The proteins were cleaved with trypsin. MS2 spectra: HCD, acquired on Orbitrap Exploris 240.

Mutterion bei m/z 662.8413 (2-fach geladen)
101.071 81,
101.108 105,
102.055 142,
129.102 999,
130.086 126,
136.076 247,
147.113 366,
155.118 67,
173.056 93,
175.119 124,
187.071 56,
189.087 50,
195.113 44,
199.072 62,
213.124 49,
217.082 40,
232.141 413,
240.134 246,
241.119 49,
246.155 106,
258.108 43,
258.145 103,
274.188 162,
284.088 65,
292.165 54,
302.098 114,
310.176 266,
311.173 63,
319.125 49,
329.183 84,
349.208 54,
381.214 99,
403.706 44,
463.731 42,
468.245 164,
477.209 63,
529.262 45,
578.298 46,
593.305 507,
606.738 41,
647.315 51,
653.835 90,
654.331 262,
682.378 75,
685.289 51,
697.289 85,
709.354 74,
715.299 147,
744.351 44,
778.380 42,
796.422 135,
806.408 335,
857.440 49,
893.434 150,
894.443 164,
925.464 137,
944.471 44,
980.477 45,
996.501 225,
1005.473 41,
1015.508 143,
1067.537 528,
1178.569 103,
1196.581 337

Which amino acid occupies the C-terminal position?
That is lysine (K).

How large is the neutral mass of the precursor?
1323.668 Da, calculated as (m/z − 1.00728) × 2.

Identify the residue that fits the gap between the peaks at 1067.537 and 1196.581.
The residue mass of glutamate (E) is 129.043, which matches the gap of 129.044.

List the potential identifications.
KEAAENTLSAYK
P(correct): 99%
Next best: none close

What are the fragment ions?
ion	m/z
a1	101.108
imm(E)	102.055
y1-H2O	129.102
y1-NH3	130.086
imm(Y)	136.076
y1	147.113
b2-H2O	240.134
b2-NH3	241.119
b2	258.145
y2-H2O	292.165
y2	310.176
b3-H2O	311.173
b3	329.183
y3	381.214
b9-H2O(2+)	463.731
y4	468.245
b5	529.262
p-H2O(2+)	653.835
p-NH3(2+)	654.331
y6	682.378
b7	744.351
y7	796.422
b8	857.440
y8	925.464
b9	944.471
y9	996.501
b10	1015.508
y10	1067.537
b11	1178.569
y11	1196.581
Probable co-eluting peptide: DGEQSPGATMTTK (2+, m/z 661.80): b2 173.056, b3 302.098, y3 349.208, y7 709.354, y8 806.408